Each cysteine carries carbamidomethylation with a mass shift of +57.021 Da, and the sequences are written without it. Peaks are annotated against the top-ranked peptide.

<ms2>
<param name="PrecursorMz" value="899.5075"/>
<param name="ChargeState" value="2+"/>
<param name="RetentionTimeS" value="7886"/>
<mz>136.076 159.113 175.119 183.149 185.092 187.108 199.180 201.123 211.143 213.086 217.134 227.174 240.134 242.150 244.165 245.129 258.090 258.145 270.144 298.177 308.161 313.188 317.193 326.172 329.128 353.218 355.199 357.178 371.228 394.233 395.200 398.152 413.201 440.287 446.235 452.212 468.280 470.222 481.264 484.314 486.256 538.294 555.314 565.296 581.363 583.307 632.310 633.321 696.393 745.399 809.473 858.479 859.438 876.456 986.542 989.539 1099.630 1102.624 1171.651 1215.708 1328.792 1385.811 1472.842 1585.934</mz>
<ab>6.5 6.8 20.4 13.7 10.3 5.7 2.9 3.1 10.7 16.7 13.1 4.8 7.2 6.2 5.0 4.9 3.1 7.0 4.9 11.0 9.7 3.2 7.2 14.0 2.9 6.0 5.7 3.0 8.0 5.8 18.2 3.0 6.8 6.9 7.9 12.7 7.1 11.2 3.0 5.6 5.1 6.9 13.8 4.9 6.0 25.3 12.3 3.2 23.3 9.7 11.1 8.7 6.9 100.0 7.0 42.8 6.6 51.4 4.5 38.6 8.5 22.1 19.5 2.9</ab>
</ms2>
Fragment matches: y1 +R at 175.119 | y3 +GY at 395.200 | y8 at 876.456 | y9 +L at 989.539 | y10 +L at 1102.624 | y11 +L at 1215.708 | y12 +L at 1328.792 | y13 +G at 1385.811 | y14 +S at 1472.842 | y15 +L at 1585.934 | b2 +DP at 213.086 | b3 +L at 326.172 | b4 +S at 413.201 | b5 +G at 470.222 | b6 +L at 583.307 | b7 +L at 696.393 | b8 +L at 809.473 | b3-H2O at 308.161 | b5-H2O at 452.212 | b6-H2O at 565.296 | a2 at 185.092 | a3 at 298.177 | a6 at 555.314 | internal PL-CO at 183.149 | internal LL-CO at 199.180 | internal LS at 201.123 | internal PL at 211.143 | internal LL at 227.174 | internal PAA at 240.134 | internal LSG at 258.145 | internal LPAA at 353.218 | internal PLSG at 355.199 | internal LSGL at 371.228 | internal PLSGL at 468.280 | internal PLSGLL at 581.363 | imm Y at 136.076
Proposed peptide: DPLSGLLLLPAALEGYR [very high, 99%]
Mods: none
Theoretical neutral mass: 1797.0036 Da
Precursor mass error: -1.8 ppm
Bond coverage: 10 of 16
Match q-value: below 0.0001
Source protein: Envoplakin (EVPL, Q92817)
Organism: Homo sapiens
Order taken from the database: D1-P2, P10-E14, G15-Y16

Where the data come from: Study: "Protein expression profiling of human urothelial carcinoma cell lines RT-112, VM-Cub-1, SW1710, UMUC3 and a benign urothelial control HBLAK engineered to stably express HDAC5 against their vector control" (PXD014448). Species of origin: Homo sapiens. Sample details: strain: RT-112; material: cultured cells; genotype: HDAC5 overexpression (lentiviral); health: urothelial carcinoma; medium: DMEM GlutaMAX with 10% fetal calf serum. The peptides come from proteins digested with trypsin. Data were collected with HCD fragmentation on Q Exactive.